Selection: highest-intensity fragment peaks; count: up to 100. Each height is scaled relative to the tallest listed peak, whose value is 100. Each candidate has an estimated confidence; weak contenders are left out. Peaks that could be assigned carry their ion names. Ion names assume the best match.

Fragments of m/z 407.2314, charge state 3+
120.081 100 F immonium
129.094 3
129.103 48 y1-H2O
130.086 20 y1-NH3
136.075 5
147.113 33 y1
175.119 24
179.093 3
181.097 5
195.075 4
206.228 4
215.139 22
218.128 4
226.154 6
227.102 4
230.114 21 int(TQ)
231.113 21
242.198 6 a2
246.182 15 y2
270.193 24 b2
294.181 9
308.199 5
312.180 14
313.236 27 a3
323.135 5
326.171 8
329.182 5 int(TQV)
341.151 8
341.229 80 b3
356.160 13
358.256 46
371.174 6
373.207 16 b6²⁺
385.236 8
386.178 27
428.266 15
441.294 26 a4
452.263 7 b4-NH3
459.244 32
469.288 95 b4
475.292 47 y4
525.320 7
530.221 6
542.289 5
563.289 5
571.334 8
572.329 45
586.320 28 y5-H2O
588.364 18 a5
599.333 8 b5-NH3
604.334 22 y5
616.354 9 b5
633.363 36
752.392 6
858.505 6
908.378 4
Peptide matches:
- RLAQFETQVK (99%)
Modified residues: none
Precursor error: +0.2 ppm
Bonds covered: 7 of 9
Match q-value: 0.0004
Taxon: Trichoplusia ni
Neutral mass: 1218.672 Da
Residues whose order the peaks leave open: R1-L2, T7-Q8

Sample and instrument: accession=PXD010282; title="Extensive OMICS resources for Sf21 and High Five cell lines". The study's record names Spodoptera frugiperda and Trichoplusia ni. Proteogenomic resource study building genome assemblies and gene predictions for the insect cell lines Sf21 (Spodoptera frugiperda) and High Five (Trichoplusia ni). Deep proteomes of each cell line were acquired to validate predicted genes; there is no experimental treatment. The sample: strain: High Five; material: cells; extract: tryptic peptides, high pH reversed-phase prefractionated; method: MaxQuant Andromeda peak list, HCD FTMS. Enzymatic digestion was performed using trypsin. The peak lists were processed by MaxQuant, which moves fragments of known charge to their 1+ m/z.